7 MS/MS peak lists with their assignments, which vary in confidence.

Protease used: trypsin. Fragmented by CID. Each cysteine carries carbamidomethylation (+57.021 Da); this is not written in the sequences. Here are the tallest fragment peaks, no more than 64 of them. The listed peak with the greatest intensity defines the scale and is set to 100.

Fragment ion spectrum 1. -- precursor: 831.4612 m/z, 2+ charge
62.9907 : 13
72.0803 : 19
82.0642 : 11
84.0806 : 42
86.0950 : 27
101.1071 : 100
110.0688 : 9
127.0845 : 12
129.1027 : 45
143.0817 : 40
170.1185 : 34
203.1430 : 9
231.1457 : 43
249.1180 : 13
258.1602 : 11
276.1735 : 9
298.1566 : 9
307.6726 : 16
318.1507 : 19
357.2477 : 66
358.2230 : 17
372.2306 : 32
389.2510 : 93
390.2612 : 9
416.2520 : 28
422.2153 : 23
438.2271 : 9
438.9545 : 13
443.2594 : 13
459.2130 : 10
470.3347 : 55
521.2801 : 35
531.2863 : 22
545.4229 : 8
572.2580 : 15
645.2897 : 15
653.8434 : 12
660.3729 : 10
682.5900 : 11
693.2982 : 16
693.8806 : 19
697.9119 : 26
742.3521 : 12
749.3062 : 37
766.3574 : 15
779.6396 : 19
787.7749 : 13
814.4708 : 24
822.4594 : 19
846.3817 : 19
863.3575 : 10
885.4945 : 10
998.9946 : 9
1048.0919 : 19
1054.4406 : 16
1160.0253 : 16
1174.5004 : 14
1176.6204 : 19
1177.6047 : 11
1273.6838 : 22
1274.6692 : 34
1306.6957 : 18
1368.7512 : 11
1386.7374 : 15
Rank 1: KFLPGYAAGASELPLK
Confidence: 90%
Next best: nothing close
Elemental formula: C79H124N18O21 | Intensity explained: 44%
Interpreted peaks:
62.9907 : 13 [?]
72.0803 : 19 [?]
82.0642 : 11 [?]
84.0806 : 42 [immonium K-NH3]
86.0950 : 27 [immonium L/I]
101.1071 : 100 [a1]
110.0688 : 9 [?]
127.0845 : 12 [?]
129.1027 : 45 [y1-H2O]
143.0817 : 40 [?]
170.1185 : 34 [?]
203.1430 : 9 [?]
231.1457 : 43 [?]
249.1180 : 13 [?]
258.1602 : 11 [b2-H2O]
276.1735 : 9 [b2]
298.1566 : 9 [?]
307.6726 : 16 [?]
318.1507 : 19 [?]
357.2477 : 66 [y3]
358.2230 : 17 [?]
372.2306 : 32 [b3-NH3]
389.2510 : 93 [b3]
390.2612 : 9 [?]
416.2520 : 28 [?]
422.2153 : 23 [?]
438.2271 : 9 [?]
438.9545 : 13 [?]
443.2594 : 13 [y9 2+]
459.2130 : 10 [?]
470.3347 : 55 [y4]
521.2801 : 35 [?]
531.2863 : 22 [?]
545.4229 : 8 [?]
572.2580 : 15 [?]
645.2897 : 15 [?]
653.8434 : 12 [?]
660.3729 : 10 [?]
682.5900 : 11 [?]
693.2982 : 16 [?]
693.8806 : 19 [y14 2+]
697.9119 : 26 [?]
742.3521 : 12 [?]
749.3062 : 37 [?]
766.3574 : 15 [?]
779.6396 : 19 [?]
787.7749 : 13 [?]
814.4708 : 24 [y8]
822.4594 : 19 [precursor-H2O 2+]
846.3817 : 19 [?]
863.3575 : 10 [?]
885.4945 : 10 [y9]
998.9946 : 9 [?]
1048.0919 : 19 [?]
1054.4406 : 16 [?]
1160.0253 : 16 [?]
1174.5004 : 14 [?]
1176.6204 : 19 [y12]
1177.6047 : 11 [?]
1273.6838 : 22 [y13]
1274.6692 : 34 [?]
1306.6957 : 18 [?]
1368.7512 : 11 [y14-H2O]
1386.7374 : 15 [y14]

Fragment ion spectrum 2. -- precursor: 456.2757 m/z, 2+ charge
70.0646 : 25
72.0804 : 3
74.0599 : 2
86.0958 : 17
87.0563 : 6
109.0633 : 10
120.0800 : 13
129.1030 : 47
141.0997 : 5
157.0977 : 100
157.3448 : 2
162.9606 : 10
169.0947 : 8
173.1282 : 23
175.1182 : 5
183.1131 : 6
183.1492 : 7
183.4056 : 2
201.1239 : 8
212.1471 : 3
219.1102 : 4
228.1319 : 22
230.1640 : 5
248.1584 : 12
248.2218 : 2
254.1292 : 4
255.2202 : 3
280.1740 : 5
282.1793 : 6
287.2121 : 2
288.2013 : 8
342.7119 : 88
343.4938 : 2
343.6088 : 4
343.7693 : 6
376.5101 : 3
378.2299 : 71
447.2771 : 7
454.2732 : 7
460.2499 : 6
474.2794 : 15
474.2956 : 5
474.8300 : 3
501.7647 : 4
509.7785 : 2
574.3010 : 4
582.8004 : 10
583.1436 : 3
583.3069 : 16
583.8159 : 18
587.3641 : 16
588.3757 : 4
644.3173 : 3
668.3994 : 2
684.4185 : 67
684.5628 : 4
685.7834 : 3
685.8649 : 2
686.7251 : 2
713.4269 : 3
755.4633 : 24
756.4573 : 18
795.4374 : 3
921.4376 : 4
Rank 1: AGVLPWLR
Confidence: 60%
Next best: nothing close
Interpreted peaks:
70.0646 : 25 [immonium P]
72.0804 : 3 [immonium V]
74.0599 : 2 [?]
86.0958 : 17 [immonium L/I]
87.0563 : 6 [?]
109.0633 : 10 [?]
120.0800 : 13 [?]
129.1030 : 47 [?]
141.0997 : 5 [?]
157.0977 : 100 [?]
157.3448 : 2 [?]
162.9606 : 10 [?]
169.0947 : 8 [?]
173.1282 : 23 [?]
175.1182 : 5 [y1]
183.1131 : 6 [?]
183.1492 : 7 [?]
183.4056 : 2 [?]
201.1239 : 8 [?]
212.1471 : 3 [?]
219.1102 : 4 [?]
228.1319 : 22 [b3]
230.1640 : 5 [?]
248.1584 : 12 [?]
248.2218 : 2 [?]
254.1292 : 4 [?]
255.2202 : 3 [?]
280.1740 : 5 [?]
282.1793 : 6 [?]
287.2121 : 2 [?]
288.2013 : 8 [y2]
342.7119 : 88 [y5 2+]
343.4938 : 2 [?]
343.6088 : 4 [?]
343.7693 : 6 [?]
376.5101 : 3 [?]
378.2299 : 71 [?]
447.2771 : 7 [?]
454.2732 : 7 [?]
460.2499 : 6 [?]
474.2794 : 15 [y3]
474.2956 : 5 [?]
474.8300 : 3 [?]
501.7647 : 4 [?]
509.7785 : 2 [?]
574.3010 : 4 [?]
582.8004 : 10 [?]
583.1436 : 3 [?]
583.3069 : 16 [?]
583.8159 : 18 [?]
587.3641 : 16 [?]
588.3757 : 4 [?]
644.3173 : 3 [?]
668.3994 : 2 [?]
684.4185 : 67 [y5]
684.5628 : 4 [?]
685.7834 : 3 [?]
685.8649 : 2 [?]
686.7251 : 2 [?]
713.4269 : 3 [?]
755.4633 : 24 [?]
756.4573 : 18 [?]
795.4374 : 3 [?]
921.4376 : 4 [?]

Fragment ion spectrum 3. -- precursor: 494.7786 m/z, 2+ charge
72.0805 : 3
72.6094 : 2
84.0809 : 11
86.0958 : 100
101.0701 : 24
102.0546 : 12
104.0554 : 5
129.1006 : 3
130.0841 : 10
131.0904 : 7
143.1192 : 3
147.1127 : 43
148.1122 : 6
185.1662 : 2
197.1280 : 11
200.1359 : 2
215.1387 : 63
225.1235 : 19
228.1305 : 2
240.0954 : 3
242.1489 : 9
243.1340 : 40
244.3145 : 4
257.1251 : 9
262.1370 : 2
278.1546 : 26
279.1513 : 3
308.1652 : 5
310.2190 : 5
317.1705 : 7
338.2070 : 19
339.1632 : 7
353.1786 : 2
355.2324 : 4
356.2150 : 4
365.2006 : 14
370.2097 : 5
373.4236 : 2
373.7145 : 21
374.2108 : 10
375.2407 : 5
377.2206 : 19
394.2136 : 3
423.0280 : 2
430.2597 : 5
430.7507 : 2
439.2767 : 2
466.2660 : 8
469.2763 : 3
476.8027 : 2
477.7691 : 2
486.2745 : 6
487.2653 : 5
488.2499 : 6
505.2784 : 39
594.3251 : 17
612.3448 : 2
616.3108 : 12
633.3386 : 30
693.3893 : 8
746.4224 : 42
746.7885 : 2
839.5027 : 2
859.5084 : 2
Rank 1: ELLQQVMK
Confidence: 99%
Next best: nothing close
Elemental formula: C43H77N11O13S | Intensity explained: 85%
Interpreted peaks:
72.0805 : 3 [immonium V]
72.6094 : 2 [?]
84.0809 : 11 [immonium K-NH3]
86.0958 : 100 [immonium L/I]
101.0701 : 24 [immonium Q]
102.0546 : 12 [a1]
104.0554 : 5 [immonium M]
129.1006 : 3 [y1-H2O]
130.0841 : 10 [y1-NH3]
131.0904 : 7 [?]
143.1192 : 3 [?]
147.1127 : 43 [y1]
148.1122 : 6 [?]
185.1662 : 2 [?]
197.1280 : 11 [?]
200.1359 : 2 [?]
215.1387 : 63 [a2]
225.1235 : 19 [b2-H2O]
228.1305 : 2 [?]
240.0954 : 3 [?]
242.1489 : 9 [int(LQ)]
243.1340 : 40 [b2]
244.3145 : 4 [?]
257.1251 : 9 [int(QQ)]
262.1370 : 2 [?]
278.1546 : 26 [y2]
279.1513 : 3 [?]
308.1652 : 5 [?]
310.2190 : 5 [?]
317.1705 : 7 [y5 2+]
338.2070 : 19 [b3-H2O]
339.1632 : 7 [?]
353.1786 : 2 [?]
355.2324 : 4 [int(LLQ)]
356.2150 : 4 [b3]
365.2006 : 14 [y6-NH3 2+]
370.2097 : 5 [int(LQQ)]
373.4236 : 2 [?]
373.7145 : 21 [y6 2+]
374.2108 : 10 [?]
375.2407 : 5 [?]
377.2206 : 19 [y3]
394.2136 : 3 [?]
423.0280 : 2 [?]
430.2597 : 5 [y7 2+]
430.7507 : 2 [?]
439.2767 : 2 [?]
466.2660 : 8 [b4-H2O]
469.2763 : 3 [int(LQQV)]
476.8027 : 2 [?]
477.7691 : 2 [?]
486.2745 : 6 [?]
487.2653 : 5 [?]
488.2499 : 6 [y4-NH3]
505.2784 : 39 [y4]
594.3251 : 17 [b5-H2O]
612.3448 : 2 [b5]
616.3108 : 12 [y5-NH3]
633.3386 : 30 [y5]
693.3893 : 8 [b6-H2O]
746.4224 : 42 [y6]
746.7885 : 2 [?]
839.5027 : 2 [?]
859.5084 : 2 [y7]

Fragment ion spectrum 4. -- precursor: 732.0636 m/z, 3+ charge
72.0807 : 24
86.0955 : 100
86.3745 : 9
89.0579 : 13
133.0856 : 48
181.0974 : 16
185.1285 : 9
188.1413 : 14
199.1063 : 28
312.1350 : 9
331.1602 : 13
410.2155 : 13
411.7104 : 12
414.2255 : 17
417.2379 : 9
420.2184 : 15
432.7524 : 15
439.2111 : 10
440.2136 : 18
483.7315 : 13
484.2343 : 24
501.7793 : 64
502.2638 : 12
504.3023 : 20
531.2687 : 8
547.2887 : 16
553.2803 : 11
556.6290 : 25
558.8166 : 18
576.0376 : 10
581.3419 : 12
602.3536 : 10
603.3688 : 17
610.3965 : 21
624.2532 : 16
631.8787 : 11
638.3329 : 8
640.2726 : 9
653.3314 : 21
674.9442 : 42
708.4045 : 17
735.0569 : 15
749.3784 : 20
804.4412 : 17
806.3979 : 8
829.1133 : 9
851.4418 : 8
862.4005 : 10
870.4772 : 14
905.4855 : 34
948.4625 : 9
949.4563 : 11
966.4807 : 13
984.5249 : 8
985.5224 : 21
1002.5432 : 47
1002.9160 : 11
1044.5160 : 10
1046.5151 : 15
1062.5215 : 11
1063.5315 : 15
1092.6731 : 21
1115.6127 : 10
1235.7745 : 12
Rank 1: YFVLNNAGSLIPTMAVSQLR
Confidence: 90%
Next best: nothing close
Elemental formula: C99H160N26O28S | Intensity explained: 35%
Interpreted peaks:
72.0807 : 24 [immonium V]
86.0955 : 100 [immonium L/I]
86.3745 : 9 [?]
89.0579 : 13 [?]
133.0856 : 48 [?]
181.0974 : 16 [?]
185.1285 : 9 [?]
188.1413 : 14 [?]
199.1063 : 28 [?]
312.1350 : 9 [?]
331.1602 : 13 [?]
410.2155 : 13 [b3]
411.7104 : 12 [?]
414.2255 : 17 [?]
417.2379 : 9 [?]
420.2184 : 15 [?]
432.7524 : 15 [?]
439.2111 : 10 [?]
440.2136 : 18 [?]
483.7315 : 13 [?]
484.2343 : 24 [?]
501.7793 : 64 [y9 2+]
502.2638 : 12 [?]
504.3023 : 20 [?]
531.2687 : 8 [?]
547.2887 : 16 [?]
553.2803 : 11 [?]
556.6290 : 25 [?]
558.8166 : 18 [?]
576.0376 : 10 [?]
581.3419 : 12 [?]
602.3536 : 10 [y5]
603.3688 : 17 [?]
610.3965 : 21 [?]
624.2532 : 16 [?]
631.8787 : 11 [?]
638.3329 : 8 [?]
640.2726 : 9 [?]
653.3314 : 21 [?]
674.9442 : 42 [?]
708.4045 : 17 [?]
735.0569 : 15 [?]
749.3784 : 20 [?]
804.4412 : 17 [y7]
806.3979 : 8 [?]
829.1133 : 9 [?]
851.4418 : 8 [?]
862.4005 : 10 [b8-NH3]
870.4772 : 14 [?]
905.4855 : 34 [y8]
948.4625 : 9 [b9-H2O]
949.4563 : 11 [b9-NH3]
966.4807 : 13 [b9]
984.5249 : 8 [y9-H2O]
985.5224 : 21 [y9-NH3]
1002.5432 : 47 [y9]
1002.9160 : 11 [?]
1044.5160 : 10 [?]
1046.5151 : 15 [?]
1062.5215 : 11 [b10-NH3]
1063.5315 : 15 [?]
1092.6731 : 21 [?]
1115.6127 : 10 [y10]
1235.7745 : 12 [?]

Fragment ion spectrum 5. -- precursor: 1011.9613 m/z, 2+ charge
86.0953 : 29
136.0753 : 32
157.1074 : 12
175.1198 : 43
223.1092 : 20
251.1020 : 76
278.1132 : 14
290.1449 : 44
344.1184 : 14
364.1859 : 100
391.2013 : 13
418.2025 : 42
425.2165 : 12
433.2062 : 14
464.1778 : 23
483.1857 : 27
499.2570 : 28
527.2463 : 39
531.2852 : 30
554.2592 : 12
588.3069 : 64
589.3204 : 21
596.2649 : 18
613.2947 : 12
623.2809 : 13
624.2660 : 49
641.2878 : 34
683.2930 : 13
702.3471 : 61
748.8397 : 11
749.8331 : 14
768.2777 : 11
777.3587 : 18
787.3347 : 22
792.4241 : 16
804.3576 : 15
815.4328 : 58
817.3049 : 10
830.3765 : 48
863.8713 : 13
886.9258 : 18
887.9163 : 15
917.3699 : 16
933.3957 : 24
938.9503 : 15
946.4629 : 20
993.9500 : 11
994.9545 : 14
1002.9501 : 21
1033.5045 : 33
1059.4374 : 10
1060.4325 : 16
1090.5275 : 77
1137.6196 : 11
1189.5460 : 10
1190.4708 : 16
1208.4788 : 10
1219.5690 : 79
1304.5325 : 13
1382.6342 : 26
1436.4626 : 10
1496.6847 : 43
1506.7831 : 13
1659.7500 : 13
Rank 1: SYLYNYEGSMLNGLQDR
Confidence: 99%
Next best: nothing close
Elemental formula: C88H131N23O30S | Intensity explained: 81%
Interpreted peaks:
86.0953 : 29 [immonium L/I]
136.0753 : 32 [immonium Y]
157.1074 : 12 [y1-H2O]
175.1198 : 43 [y1]
223.1092 : 20 [a2]
251.1020 : 76 [b2]
278.1132 : 14 [int(YN)]
290.1449 : 44 [y2]
344.1184 : 14 [?]
364.1859 : 100 [b3]
391.2013 : 13 [?]
418.2025 : 42 [y3]
425.2165 : 12 [?]
433.2062 : 14 [?]
464.1778 : 23 [int(NYEG)]
483.1857 : 27 [?]
499.2570 : 28 [a4]
527.2463 : 39 [b4]
531.2852 : 30 [y4]
554.2592 : 12 [int(YLYN)]
588.3069 : 64 [y5]
589.3204 : 21 [?]
596.2649 : 18 [?]
613.2947 : 12 [a5]
623.2809 : 13 [b5-H2O]
624.2660 : 49 [b5-NH3]
641.2878 : 34 [b5]
683.2930 : 13 [?]
702.3471 : 61 [y6]
748.8397 : 11 [y13 2+]
749.8331 : 14 [?]
768.2777 : 11 [?]
777.3587 : 18 [?]
787.3347 : 22 [b6-NH3]
792.4241 : 16 [?]
804.3576 : 15 [b6]
815.4328 : 58 [y7]
817.3049 : 10 [?]
830.3765 : 48 [y14 2+]
863.8713 : 13 [?]
886.9258 : 18 [y15 2+]
887.9163 : 15 [?]
917.3699 : 16 [?]
933.3957 : 24 [b7]
938.9503 : 15 [?]
946.4629 : 20 [y8]
993.9500 : 11 [?]
994.9545 : 14 [?]
1002.9501 : 21 [precursor-H2O 2+]
1033.5045 : 33 [y9]
1059.4374 : 10 [b9-H2O]
1060.4325 : 16 [b9-NH3]
1090.5275 : 77 [y10]
1137.6196 : 11 [?]
1189.5460 : 10 [?]
1190.4708 : 16 [b10-H2O]
1208.4788 : 10 [b10]
1219.5690 : 79 [y11]
1304.5325 : 13 [b11-NH3]
1382.6342 : 26 [y12]
1436.4626 : 10 [?]
1496.6847 : 43 [y13]
1506.7831 : 13 [?]
1659.7500 : 13 [y14]

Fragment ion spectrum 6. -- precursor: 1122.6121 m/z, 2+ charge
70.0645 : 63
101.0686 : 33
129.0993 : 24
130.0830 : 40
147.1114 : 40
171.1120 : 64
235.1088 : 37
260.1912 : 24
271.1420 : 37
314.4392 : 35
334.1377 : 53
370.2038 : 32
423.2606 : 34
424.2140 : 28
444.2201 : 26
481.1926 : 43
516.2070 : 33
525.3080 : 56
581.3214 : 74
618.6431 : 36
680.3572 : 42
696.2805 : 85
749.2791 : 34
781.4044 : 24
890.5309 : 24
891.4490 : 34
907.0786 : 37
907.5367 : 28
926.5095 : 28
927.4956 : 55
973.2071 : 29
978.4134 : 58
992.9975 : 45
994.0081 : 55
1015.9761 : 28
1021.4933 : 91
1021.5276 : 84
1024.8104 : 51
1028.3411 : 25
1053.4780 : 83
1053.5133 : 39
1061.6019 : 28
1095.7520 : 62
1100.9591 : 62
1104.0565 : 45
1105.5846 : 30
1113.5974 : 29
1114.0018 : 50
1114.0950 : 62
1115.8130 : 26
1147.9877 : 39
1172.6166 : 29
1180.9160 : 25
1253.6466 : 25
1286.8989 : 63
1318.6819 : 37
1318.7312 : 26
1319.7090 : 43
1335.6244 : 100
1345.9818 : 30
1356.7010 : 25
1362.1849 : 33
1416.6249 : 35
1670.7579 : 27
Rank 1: ALQGWKELPTETPLVSAYLK
Confidence: 90%
Next best: nothing close
Elemental formula: C105H166N24O30 | Intensity explained: 16%
Interpreted peaks:
70.0645 : 63 [immonium P]
101.0686 : 33 [?]
129.0993 : 24 [?]
130.0830 : 40 [?]
147.1114 : 40 [y1]
171.1120 : 64 [?]
235.1088 : 37 [?]
260.1912 : 24 [?]
271.1420 : 37 [?]
314.4392 : 35 [?]
334.1377 : 53 [?]
370.2038 : 32 [b4]
423.2606 : 34 [y3]
424.2140 : 28 [?]
444.2201 : 26 [?]
481.1926 : 43 [?]
516.2070 : 33 [?]
525.3080 : 56 [?]
581.3214 : 74 [y5]
618.6431 : 36 [?]
680.3572 : 42 [?]
696.2805 : 85 [?]
749.2791 : 34 [?]
781.4044 : 24 [?]
890.5309 : 24 [y8]
891.4490 : 34 [?]
907.0786 : 37 [?]
907.5367 : 28 [?]
926.5095 : 28 [b8]
927.4956 : 55 [?]
973.2071 : 29 [?]
978.4134 : 58 [?]
992.9975 : 45 [?]
994.0081 : 55 [?]
1015.9761 : 28 [?]
1021.4933 : 91 [?]
1021.5276 : 84 [?]
1024.8104 : 51 [?]
1028.3411 : 25 [?]
1053.4780 : 83 [?]
1053.5133 : 39 [?]
1061.6019 : 28 [?]
1095.7520 : 62 [?]
1100.9591 : 62 [?]
1104.0565 : 45 [?]
1105.5846 : 30 [?]
1113.5974 : 29 [precursor-H2O 2+]
1114.0018 : 50 [?]
1114.0950 : 62 [precursor-NH3 2+]
1115.8130 : 26 [?]
1147.9877 : 39 [?]
1172.6166 : 29 [?]
1180.9160 : 25 [?]
1253.6466 : 25 [b11]
1286.8989 : 63 [?]
1318.6819 : 37 [?]
1318.7312 : 26 [y12]
1319.7090 : 43 [?]
1335.6244 : 100 [?]
1345.9818 : 30 [?]
1356.7010 : 25 [?]
1362.1849 : 33 [?]
1416.6249 : 35 [?]
1670.7579 : 27 [?]

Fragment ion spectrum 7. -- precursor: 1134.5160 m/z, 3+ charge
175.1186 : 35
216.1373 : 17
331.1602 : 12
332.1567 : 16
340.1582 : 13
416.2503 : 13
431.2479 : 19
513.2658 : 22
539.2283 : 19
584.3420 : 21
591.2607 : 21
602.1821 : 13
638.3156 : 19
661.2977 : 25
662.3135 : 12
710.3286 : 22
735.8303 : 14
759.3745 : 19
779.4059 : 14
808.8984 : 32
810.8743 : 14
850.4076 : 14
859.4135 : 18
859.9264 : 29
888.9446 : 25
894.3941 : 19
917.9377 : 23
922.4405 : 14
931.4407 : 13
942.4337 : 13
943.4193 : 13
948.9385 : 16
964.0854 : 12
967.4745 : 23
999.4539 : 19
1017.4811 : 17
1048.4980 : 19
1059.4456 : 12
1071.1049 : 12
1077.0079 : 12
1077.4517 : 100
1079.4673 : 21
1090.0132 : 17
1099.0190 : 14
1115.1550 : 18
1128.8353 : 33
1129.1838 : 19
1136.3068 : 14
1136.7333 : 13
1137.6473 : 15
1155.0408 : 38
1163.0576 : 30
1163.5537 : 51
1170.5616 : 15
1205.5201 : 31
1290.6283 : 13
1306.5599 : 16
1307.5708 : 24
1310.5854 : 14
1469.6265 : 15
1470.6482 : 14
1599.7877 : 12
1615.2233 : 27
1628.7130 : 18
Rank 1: SKDLNSCEEKVQVVTGSAYTQPCQTCQQR
Confidence: 90%
Next best: nothing close
Elemental formula: C137H225N43O52S3 | Intensity explained: 46%
Interpreted peaks:
175.1186 : 35 [y1]
216.1373 : 17 [b2]
331.1602 : 12 [b3]
332.1567 : 16 [?]
340.1582 : 13 [?]
416.2503 : 13 [?]
431.2479 : 19 [?]
513.2658 : 22 [?]
539.2283 : 19 [y8 2+]
584.3420 : 21 [?]
591.2607 : 21 [y4]
602.1821 : 13 [?]
638.3156 : 19 [?]
661.2977 : 25 [?]
662.3135 : 12 [?]
710.3286 : 22 [?]
735.8303 : 14 [?]
759.3745 : 19 [b13 2+]
779.4059 : 14 [?]
808.8984 : 32 [b14 2+]
810.8743 : 14 [?]
850.4076 : 14 [b15-H2O 2+]
859.4135 : 18 [b15 2+]
859.9264 : 29 [?]
888.9446 : 25 [?]
894.3941 : 19 [?]
917.9377 : 23 [?]
922.4405 : 14 [b17-H2O 2+]
931.4407 : 13 [b17 2+]
942.4337 : 13 [?]
943.4193 : 13 [?]
948.9385 : 16 [?]
964.0854 : 12 [?]
967.4745 : 23 [?]
999.4539 : 19 [?]
1017.4811 : 17 [?]
1048.4980 : 19 [b19 2+]
1059.4456 : 12 [y8-H2O]
1071.1049 : 12 [?]
1077.0079 : 12 [?]
1077.4517 : 100 [y8]
1079.4673 : 21 [?]
1090.0132 : 17 [b20-H2O 2+]
1099.0190 : 14 [b20 2+]
1115.1550 : 18 [?]
1128.8353 : 33 [precursor-NH3 3+]
1129.1838 : 19 [?]
1136.3068 : 14 [?]
1136.7333 : 13 [?]
1137.6473 : 15 [?]
1155.0408 : 38 [?]
1163.0576 : 30 [b21 2+]
1163.5537 : 51 [b21 2+ M+1]
1170.5616 : 15 [?]
1205.5201 : 31 [y9]
1290.6283 : 13 [?]
1306.5599 : 16 [y10]
1307.5708 : 24 [y10 M+1]
1310.5854 : 14 [?]
1469.6265 : 15 [y11]
1470.6482 : 14 [y25-H2O 2+]
1599.7877 : 12 [b14-NH3]
1615.2233 : 27 [?]
1628.7130 : 18 [?]